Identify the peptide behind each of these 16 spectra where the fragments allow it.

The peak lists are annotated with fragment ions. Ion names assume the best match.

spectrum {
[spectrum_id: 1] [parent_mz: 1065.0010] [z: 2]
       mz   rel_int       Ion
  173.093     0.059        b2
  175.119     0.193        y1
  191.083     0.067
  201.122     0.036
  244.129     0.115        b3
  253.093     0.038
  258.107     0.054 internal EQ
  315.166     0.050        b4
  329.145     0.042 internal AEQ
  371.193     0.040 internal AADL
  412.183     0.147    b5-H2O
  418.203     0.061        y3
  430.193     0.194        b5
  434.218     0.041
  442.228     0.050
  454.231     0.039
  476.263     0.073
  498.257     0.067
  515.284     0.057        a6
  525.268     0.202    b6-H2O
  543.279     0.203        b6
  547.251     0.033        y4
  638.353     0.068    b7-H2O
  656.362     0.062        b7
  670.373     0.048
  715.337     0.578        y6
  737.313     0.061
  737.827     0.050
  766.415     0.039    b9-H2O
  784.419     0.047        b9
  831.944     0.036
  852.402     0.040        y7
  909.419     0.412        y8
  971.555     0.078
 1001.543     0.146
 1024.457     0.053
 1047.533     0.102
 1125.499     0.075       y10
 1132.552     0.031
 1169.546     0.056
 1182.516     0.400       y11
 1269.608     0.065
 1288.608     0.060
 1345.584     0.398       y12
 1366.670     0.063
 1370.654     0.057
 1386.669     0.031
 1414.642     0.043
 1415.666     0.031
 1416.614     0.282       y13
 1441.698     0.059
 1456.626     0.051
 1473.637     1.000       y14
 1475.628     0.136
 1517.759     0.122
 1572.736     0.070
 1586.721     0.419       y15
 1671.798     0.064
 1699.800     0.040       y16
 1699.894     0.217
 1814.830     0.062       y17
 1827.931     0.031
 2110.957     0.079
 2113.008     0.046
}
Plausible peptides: {"TAAADLIGAYGTDGHPAEQDR": "confident, 99%"}
PTMs: none
Molecular formula: C89H137N27O34
Monoisotopic mass: 2127.9821 Da
Share of listed intensity explained: 70%

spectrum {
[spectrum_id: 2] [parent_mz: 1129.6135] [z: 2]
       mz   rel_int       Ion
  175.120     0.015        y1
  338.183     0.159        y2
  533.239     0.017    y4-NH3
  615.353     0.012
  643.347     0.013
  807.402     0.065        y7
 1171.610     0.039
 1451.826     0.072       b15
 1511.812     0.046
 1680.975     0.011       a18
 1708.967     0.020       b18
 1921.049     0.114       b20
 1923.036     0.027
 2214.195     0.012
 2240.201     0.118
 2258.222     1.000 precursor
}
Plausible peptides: {"RPLVAILSGAGISTDSGIPDYR": "possible, 60%"}

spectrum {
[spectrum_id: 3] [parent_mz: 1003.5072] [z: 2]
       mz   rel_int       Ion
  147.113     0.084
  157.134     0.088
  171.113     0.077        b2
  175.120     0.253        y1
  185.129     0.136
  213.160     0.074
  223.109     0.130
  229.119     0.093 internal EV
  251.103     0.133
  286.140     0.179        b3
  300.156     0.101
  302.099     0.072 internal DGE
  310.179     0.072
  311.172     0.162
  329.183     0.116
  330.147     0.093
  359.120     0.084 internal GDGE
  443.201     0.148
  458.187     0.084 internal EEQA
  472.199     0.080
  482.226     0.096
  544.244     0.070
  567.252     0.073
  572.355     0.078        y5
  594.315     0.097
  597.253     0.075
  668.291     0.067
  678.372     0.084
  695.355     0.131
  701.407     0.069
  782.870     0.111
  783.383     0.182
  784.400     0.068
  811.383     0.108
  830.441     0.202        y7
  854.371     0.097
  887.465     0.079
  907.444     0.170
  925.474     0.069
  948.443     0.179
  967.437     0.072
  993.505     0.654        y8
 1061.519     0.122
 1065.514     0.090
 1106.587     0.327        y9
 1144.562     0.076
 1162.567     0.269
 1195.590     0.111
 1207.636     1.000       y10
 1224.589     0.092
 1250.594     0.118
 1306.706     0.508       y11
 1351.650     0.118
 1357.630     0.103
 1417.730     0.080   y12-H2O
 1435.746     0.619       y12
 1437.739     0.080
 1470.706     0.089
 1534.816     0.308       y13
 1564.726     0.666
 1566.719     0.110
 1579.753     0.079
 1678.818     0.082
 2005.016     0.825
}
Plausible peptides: {"LGDGEVEVTLYEEQAVVR": "confident, 99%"}
PTMs: none
Molecular formula: C87H140N22O32
Monoisotopic mass: 2005.0004 Da
Share of listed intensity explained: 42%

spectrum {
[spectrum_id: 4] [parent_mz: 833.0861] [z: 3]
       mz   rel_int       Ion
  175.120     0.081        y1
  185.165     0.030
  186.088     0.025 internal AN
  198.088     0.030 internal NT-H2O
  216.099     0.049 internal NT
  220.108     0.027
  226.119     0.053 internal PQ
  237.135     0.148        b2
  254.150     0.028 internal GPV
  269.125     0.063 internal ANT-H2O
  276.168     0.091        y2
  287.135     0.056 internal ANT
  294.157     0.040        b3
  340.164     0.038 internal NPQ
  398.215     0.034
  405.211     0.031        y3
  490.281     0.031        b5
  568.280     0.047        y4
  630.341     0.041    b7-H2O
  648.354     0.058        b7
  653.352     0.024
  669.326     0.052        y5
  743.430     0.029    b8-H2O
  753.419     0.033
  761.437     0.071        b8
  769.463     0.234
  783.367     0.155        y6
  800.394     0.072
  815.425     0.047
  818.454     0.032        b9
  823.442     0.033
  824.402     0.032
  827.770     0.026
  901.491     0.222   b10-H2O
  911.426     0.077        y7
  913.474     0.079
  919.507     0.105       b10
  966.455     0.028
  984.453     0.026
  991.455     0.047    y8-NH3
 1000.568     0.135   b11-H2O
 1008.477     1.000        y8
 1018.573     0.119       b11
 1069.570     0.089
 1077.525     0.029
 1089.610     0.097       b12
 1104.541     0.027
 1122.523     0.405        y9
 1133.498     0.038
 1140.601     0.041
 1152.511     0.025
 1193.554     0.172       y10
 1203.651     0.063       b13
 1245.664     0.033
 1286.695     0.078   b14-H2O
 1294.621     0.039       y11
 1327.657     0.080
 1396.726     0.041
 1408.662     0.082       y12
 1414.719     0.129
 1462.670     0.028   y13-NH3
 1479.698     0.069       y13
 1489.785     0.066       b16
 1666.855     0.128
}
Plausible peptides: {"VHGPVGTIGTVANTANPQNTYETR": "confident, 99%"}
PTMs: none
Molecular formula: C106H169N33O37
Monoisotopic mass: 2496.2357 Da
Share of listed intensity explained: 75%

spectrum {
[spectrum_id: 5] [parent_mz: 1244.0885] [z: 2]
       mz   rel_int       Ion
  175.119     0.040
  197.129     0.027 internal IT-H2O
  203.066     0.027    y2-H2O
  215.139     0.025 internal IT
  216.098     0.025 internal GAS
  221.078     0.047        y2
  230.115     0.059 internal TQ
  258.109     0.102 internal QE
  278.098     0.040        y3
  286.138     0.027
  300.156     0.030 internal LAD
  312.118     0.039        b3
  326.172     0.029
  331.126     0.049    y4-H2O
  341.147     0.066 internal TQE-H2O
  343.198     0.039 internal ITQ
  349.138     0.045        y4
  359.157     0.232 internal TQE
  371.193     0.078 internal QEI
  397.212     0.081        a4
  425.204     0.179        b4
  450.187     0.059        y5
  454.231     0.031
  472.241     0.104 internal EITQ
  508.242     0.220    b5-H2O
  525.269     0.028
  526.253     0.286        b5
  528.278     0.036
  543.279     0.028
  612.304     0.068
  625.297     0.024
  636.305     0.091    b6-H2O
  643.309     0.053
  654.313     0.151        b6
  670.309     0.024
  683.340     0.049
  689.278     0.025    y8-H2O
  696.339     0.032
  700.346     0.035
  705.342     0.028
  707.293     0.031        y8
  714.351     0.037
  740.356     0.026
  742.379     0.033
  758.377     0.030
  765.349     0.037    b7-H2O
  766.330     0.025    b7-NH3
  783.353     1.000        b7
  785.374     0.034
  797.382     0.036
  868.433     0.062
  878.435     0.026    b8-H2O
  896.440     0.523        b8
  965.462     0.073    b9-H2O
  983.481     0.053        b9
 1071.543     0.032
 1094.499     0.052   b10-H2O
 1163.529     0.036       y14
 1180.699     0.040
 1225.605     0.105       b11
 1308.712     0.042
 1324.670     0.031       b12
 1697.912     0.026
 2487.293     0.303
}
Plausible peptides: {"[-17.0265]-QAEITQEISEIVGGASALADATAGSD": "confident, 99%"}
PTMs: cyclisation to pyroglutamate on the N-terminus
Molecular formula: C103H167N27O44
Monoisotopic mass: 2486.1660 Da
Share of listed intensity explained: 77%

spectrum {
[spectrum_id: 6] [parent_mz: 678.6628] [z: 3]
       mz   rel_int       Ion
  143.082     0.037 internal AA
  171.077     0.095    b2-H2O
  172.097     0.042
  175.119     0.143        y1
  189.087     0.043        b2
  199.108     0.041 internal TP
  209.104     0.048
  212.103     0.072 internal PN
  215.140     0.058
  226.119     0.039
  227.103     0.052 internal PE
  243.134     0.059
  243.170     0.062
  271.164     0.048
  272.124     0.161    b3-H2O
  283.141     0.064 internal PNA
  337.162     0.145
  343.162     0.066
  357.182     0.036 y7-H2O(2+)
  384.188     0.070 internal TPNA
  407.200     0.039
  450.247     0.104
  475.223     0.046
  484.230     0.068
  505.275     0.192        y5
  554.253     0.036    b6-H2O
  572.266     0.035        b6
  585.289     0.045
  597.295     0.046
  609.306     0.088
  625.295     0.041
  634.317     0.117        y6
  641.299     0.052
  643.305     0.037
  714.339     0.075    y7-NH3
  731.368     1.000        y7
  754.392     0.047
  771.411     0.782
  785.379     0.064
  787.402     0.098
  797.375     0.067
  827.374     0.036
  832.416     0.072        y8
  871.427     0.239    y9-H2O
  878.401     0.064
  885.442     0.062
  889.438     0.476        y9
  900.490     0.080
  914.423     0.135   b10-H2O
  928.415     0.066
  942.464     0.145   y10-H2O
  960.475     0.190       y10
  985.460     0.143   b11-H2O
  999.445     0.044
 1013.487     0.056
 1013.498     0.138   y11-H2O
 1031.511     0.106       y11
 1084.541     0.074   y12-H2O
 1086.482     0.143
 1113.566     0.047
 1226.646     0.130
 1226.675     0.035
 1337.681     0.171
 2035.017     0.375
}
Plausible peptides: {"STTPNATSATAAAGTPETGTAR": "probable, 90%"}
PTMs: none
Molecular formula: C81H136N26O35
Monoisotopic mass: 2032.9661 Da
Share of listed intensity explained: 53%

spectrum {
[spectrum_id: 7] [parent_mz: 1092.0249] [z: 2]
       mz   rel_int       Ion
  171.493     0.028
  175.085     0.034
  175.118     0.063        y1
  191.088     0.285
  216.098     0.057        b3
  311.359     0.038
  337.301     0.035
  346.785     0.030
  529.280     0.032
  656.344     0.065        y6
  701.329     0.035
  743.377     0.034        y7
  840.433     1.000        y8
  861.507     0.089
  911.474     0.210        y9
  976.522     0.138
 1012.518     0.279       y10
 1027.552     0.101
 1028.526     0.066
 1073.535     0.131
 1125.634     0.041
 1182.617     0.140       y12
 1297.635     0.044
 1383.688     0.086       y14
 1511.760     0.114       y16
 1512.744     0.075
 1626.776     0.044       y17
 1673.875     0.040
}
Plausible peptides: {"GSAVNQDGASNGLTAPSGPAQQR": "confident, 99%"}
PTMs: none
Molecular formula: C87H143N31O35
Monoisotopic mass: 2182.0363 Da
Share of listed intensity explained: 63%

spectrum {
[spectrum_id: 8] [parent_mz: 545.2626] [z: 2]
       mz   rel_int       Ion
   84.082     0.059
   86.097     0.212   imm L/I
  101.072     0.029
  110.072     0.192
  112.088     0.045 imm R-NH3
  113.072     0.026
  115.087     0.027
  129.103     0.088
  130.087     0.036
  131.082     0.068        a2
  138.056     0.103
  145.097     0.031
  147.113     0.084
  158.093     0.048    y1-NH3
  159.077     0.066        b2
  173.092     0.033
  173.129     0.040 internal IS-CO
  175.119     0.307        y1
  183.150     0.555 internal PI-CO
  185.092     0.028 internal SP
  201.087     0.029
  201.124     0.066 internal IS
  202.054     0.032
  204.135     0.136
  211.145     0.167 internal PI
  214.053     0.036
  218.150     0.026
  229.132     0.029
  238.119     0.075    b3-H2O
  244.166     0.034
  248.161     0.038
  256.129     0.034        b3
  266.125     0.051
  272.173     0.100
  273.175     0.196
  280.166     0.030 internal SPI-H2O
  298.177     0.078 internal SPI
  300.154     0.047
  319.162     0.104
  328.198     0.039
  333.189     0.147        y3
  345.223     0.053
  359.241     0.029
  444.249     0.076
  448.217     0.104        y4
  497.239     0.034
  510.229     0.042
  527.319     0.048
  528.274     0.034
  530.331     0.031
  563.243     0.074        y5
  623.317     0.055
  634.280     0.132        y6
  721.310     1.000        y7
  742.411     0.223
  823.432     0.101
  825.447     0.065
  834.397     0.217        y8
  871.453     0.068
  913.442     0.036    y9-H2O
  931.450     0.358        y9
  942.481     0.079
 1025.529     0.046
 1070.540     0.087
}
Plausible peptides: {"ASPISADDTGR": "confident, 99%"}
PTMs: none
Molecular formula: C43H72N14O19
Monoisotopic mass: 1088.5098 Da
Share of listed intensity explained: 59%

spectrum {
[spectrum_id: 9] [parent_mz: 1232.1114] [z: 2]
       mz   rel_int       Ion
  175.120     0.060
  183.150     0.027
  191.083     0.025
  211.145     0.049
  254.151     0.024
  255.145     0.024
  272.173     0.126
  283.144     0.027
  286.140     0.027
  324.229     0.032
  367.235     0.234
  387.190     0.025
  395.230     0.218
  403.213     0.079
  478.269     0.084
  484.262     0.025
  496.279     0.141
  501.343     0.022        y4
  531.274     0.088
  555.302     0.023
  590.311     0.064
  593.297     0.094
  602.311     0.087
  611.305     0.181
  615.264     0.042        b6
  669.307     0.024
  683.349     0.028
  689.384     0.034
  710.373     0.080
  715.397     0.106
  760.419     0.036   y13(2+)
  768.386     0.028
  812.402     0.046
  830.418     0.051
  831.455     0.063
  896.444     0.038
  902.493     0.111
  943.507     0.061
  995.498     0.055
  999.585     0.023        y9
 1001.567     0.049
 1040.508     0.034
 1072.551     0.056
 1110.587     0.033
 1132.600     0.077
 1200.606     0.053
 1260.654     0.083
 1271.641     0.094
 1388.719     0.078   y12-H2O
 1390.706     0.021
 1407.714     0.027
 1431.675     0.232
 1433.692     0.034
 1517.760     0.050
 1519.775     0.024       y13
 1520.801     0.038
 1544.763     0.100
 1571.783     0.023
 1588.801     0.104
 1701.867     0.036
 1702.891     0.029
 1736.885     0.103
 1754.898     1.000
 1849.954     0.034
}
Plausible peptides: {"DDVDGLLSELDEYAVEQALQIK": "possible, 60%"}

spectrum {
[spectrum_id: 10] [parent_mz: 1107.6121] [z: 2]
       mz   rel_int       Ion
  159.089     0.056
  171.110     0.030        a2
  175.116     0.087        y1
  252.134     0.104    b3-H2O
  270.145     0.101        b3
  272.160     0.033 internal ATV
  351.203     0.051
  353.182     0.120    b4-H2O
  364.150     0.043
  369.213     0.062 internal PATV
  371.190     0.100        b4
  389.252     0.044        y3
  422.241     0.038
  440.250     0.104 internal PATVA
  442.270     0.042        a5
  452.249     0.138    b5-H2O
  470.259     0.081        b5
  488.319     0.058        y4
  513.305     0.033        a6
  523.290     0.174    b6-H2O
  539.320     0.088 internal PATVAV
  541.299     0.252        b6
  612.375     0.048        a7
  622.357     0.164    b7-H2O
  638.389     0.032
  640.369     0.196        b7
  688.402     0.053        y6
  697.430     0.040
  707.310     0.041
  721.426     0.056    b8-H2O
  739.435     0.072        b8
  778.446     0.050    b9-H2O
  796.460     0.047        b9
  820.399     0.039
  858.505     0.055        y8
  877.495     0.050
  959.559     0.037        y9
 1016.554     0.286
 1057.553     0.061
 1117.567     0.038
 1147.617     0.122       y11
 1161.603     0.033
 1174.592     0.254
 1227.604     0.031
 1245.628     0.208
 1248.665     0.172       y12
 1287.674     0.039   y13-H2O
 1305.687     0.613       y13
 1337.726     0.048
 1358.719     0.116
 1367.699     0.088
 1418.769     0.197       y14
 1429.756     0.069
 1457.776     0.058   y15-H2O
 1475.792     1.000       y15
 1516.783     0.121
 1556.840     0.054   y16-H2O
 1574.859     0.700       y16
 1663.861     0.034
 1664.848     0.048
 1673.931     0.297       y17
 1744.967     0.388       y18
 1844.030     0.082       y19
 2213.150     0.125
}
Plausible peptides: {"TPATVAVVGLGTMGTGIAEVLTR": "confident, 99%"}
PTMs: none
Molecular formula: C96H168N26O31S
Monoisotopic mass: 2213.2090 Da
Share of listed intensity explained: 76%

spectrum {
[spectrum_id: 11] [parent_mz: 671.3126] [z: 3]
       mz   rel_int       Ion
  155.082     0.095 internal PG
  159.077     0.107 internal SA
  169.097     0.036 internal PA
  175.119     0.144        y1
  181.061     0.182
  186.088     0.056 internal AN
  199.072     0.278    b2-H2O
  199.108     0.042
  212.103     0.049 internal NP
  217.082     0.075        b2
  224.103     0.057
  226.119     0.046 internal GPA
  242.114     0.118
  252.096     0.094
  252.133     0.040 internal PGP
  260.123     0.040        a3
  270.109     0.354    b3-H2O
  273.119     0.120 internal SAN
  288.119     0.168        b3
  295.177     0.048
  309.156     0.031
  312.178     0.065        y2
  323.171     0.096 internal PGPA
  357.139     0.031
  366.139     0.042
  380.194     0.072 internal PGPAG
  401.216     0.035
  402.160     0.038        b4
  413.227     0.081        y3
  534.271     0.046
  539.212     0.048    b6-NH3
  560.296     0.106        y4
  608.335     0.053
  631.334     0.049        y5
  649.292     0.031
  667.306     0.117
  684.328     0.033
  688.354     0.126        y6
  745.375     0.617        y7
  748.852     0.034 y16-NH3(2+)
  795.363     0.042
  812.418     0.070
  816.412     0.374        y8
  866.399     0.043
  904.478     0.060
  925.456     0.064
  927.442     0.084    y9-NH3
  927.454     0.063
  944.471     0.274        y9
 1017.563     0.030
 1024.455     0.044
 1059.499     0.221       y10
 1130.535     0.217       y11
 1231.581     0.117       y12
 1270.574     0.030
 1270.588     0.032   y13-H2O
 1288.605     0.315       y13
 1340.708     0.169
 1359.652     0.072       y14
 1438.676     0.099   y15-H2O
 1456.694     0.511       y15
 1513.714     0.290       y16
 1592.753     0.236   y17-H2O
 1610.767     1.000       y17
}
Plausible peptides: {"[+42.0106]-SSANPGPAGTADQAGGAFTHR": "confident, 99%"}
PTMs: acetylation on the N-terminus
Molecular formula: C83H126N28O31
Monoisotopic mass: 2010.9144 Da
Share of listed intensity explained: 81%

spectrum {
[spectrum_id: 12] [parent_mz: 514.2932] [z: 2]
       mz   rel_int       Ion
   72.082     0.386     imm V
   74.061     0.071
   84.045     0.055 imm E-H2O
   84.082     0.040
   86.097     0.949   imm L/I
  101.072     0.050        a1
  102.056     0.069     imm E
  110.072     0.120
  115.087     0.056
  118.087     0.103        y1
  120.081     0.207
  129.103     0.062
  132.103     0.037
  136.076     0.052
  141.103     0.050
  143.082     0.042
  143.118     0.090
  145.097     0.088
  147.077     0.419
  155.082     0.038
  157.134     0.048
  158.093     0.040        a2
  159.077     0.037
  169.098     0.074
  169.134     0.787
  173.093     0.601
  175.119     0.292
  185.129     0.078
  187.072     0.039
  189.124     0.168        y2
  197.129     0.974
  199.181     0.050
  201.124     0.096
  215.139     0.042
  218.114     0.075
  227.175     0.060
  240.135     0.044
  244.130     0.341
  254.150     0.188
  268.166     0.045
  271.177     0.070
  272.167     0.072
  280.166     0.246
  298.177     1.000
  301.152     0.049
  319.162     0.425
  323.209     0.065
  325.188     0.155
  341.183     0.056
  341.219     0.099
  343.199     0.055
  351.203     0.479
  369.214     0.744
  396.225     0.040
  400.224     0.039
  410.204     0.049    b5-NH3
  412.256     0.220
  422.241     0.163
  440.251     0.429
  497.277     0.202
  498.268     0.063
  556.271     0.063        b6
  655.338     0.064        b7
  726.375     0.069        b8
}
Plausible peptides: {"QGGLAEVAIAV": "probable, 95%"}
PTMs: none
Molecular formula: C45H78N12O15
Monoisotopic mass: 1026.5710 Da
Share of listed intensity explained: 17%

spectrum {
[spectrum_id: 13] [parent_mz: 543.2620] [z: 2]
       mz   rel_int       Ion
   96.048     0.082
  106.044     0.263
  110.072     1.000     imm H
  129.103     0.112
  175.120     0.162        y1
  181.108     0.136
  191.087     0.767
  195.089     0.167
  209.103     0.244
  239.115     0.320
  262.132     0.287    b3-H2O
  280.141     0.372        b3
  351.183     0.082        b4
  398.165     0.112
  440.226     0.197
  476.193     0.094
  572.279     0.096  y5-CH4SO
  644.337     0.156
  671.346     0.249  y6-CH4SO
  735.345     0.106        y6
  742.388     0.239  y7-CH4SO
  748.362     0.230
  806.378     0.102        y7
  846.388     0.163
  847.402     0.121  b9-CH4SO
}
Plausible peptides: {"AAHAVANEM[+15.9949]R": "probable, 90%"}
PTMs: oxidation on M9
Molecular formula: C43H72N16O15S
Monoisotopic mass: 1084.5084 Da
Share of listed intensity explained: 48%

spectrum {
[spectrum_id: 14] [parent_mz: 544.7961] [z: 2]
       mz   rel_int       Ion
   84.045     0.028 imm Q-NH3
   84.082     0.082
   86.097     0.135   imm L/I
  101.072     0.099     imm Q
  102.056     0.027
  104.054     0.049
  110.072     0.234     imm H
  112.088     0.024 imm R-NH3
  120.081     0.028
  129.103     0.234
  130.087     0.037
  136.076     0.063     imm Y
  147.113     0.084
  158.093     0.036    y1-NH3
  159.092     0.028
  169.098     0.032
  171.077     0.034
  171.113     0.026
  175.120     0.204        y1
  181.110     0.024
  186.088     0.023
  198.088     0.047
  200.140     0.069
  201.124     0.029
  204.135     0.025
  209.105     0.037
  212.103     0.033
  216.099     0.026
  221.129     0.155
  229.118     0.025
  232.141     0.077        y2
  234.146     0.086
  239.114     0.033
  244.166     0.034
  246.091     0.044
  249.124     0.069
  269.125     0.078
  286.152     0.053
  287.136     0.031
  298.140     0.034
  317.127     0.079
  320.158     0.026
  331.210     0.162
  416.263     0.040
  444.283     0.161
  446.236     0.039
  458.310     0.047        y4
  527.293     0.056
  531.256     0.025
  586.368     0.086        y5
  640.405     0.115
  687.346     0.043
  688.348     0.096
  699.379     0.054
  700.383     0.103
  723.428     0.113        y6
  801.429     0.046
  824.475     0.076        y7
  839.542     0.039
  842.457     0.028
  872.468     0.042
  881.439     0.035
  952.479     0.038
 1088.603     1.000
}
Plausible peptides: {"YTTHQILGR": "confident, 99%"}
PTMs: none
Molecular formula: C48H77N15O14
Monoisotopic mass: 1087.5774 Da
Share of listed intensity explained: 24%

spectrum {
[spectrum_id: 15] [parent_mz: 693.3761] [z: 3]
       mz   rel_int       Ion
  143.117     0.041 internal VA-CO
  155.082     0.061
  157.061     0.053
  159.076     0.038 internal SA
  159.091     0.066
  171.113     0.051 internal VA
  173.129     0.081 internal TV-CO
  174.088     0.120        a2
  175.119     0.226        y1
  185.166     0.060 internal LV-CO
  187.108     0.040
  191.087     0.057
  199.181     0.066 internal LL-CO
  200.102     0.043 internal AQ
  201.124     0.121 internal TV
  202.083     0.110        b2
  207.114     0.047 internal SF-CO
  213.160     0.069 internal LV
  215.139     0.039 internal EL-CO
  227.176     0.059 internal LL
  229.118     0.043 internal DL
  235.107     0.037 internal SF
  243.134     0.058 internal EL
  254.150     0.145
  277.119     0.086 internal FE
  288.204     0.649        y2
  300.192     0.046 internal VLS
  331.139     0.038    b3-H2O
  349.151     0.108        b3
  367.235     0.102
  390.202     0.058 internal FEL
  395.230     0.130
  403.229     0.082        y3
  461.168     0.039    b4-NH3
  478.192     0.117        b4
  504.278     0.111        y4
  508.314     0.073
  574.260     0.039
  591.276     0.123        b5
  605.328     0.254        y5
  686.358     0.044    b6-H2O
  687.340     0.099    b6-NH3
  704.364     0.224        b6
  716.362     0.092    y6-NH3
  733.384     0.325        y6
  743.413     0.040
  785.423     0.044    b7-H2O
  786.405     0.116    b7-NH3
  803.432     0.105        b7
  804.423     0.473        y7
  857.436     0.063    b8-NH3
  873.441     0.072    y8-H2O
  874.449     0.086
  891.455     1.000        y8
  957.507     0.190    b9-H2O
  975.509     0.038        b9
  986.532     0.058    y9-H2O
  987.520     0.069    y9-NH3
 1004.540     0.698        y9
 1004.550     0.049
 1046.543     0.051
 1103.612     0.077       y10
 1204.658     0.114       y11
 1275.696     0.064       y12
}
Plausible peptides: {"NSFELLVATVLSAQTTDLR": "confident, 99%"}
PTMs: none
Molecular formula: C91H152N24O31
Monoisotopic mass: 2077.1055 Da
Share of listed intensity explained: 88%

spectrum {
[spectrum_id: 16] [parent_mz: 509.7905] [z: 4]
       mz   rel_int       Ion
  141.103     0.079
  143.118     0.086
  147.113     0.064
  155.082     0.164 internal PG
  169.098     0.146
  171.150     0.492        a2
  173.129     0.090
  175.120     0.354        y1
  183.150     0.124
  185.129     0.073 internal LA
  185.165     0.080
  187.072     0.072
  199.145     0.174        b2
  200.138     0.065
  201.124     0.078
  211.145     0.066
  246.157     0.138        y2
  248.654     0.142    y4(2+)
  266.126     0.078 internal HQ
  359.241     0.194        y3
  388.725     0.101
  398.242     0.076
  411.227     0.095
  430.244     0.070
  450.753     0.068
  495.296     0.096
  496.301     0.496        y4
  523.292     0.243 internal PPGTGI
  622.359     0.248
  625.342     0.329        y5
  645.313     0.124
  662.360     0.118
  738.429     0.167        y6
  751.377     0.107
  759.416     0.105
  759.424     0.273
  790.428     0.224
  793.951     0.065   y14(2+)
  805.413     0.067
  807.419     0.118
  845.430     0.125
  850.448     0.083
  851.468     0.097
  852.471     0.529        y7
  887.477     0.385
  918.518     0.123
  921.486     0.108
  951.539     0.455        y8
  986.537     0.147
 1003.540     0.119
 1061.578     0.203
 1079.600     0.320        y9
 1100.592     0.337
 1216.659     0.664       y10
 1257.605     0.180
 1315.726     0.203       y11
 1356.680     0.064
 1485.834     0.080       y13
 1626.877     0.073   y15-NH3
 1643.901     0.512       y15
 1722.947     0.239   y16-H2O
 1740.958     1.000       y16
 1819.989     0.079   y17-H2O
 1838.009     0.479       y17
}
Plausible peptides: {"VVPPGTGIVHQVNIEHLAR": "confident, 99%"}
PTMs: none
Molecular formula: C91H150N28O25
Monoisotopic mass: 2035.1327 Da
Share of listed intensity explained: 62%

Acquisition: Material from Streptomyces rimosus subsp. rimosus was analysed. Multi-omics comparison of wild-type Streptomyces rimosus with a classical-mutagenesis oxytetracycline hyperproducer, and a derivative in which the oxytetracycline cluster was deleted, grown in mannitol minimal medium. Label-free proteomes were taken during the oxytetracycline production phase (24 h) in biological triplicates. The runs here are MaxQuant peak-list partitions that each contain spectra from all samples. Digestion protease: trypsin. Recorded on Q Exactive HF. Fragments with a clear isotope pattern were recalculated as singly charged ions.